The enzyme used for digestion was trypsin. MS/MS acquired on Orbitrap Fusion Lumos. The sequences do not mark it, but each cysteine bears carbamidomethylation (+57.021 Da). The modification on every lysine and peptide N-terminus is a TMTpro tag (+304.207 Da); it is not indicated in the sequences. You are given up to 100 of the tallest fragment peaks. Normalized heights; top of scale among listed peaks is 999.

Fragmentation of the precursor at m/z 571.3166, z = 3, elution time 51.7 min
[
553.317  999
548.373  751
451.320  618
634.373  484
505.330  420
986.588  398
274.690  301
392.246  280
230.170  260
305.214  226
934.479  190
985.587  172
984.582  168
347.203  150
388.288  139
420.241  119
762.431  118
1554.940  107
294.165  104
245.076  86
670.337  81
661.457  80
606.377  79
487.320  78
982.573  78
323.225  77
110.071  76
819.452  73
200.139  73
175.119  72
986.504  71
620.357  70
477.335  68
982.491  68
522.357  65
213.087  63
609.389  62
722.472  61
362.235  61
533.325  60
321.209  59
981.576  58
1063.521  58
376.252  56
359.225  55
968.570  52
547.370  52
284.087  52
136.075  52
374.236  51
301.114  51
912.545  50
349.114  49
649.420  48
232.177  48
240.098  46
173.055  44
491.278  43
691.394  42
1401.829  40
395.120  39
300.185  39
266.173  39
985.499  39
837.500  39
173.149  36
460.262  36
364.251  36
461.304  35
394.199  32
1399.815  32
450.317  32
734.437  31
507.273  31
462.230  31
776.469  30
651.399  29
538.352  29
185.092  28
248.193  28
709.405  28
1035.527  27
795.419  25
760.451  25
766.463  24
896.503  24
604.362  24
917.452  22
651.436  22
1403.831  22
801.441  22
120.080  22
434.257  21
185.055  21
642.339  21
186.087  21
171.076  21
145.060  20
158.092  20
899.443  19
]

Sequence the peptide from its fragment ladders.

Precursor at m/z 571.3166 and 3+, hence neutral mass 1710.928 Da.

y series, C-terminal end first, starting from the mass of water plus a proton (19.018):
y1 451.320: +432.302 = K(+304.21)
y2 548.373: +97.053 = P
y3 649.420: +101.047 = T
MH+ - last y ion: 1062.52 = an open gap

We read the b series from the N-terminus, starting from a proton (1.007):
b1 392.246: +391.239 = S with the terminal +304.21
b2 505.330: +113.084 = L/I
b3 634.373: +129.043 = E
b4 762.431: +128.058 = Q
b5 819.452: +57.021 = G
b6 934.479: +115.027 = D
b7 1063.521: +129.042 = E
Interval from the last b ion to the full peptide (MH+ less H2O): 630.40 = an open gap

The matching peptide is SLEQGDETPK; 1710.929 Da is its calculated mass. Caveat: nothing in these steps tells L from I.

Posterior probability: 99%
Peak assignments: y2 2+ (274.690) | int QGD (301.114) | cleaved tag (305.214) | a1 (364.251) | b1 (392.246) | y1 (451.320) | a2 (477.335) | b2-H2O (487.320) | b2 (505.330) | y2 (548.373) | a3 (606.377) | b3 (634.373) | y3 (649.420) | a4 (734.437) | y4-H2O (760.451) | b4 (762.431) | b5-H2O (801.441) | b5 (819.452) | b6-NH3 (917.452) | b6 (934.479) | a7 (1035.527) | b7 (1063.521)